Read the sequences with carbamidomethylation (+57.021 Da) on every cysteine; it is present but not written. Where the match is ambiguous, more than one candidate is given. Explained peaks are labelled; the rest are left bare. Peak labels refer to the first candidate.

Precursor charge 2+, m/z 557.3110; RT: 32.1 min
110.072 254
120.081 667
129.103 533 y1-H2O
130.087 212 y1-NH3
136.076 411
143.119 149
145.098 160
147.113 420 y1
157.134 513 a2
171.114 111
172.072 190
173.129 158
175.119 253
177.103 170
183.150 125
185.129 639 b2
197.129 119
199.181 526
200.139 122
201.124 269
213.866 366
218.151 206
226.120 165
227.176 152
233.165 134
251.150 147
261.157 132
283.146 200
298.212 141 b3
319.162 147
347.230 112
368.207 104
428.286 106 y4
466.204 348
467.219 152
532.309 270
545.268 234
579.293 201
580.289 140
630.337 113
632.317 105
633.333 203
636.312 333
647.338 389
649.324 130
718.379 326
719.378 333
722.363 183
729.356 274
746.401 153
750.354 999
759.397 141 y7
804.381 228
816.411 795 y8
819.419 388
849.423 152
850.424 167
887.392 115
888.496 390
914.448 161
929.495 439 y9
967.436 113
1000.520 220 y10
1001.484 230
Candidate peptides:
  IALGEDSPAIK (very high, 98%)
Precursor mass error: -0.3 ppm; Bond coverage: 6 of 10; Protein match: Aspartate aminotransferase (got1, Q7ZUW8); Position in protein: 84-94; Protein's organism: Danio rerio

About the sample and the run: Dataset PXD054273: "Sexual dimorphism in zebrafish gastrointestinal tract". Organism of origin: Danio rerio. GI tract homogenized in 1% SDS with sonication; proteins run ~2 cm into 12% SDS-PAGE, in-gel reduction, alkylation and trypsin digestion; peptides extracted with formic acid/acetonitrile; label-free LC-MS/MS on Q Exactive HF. The protein sample was treated with trypsin for digestion. Mass spectrometer Q Exactive HF, fragmentation HCD.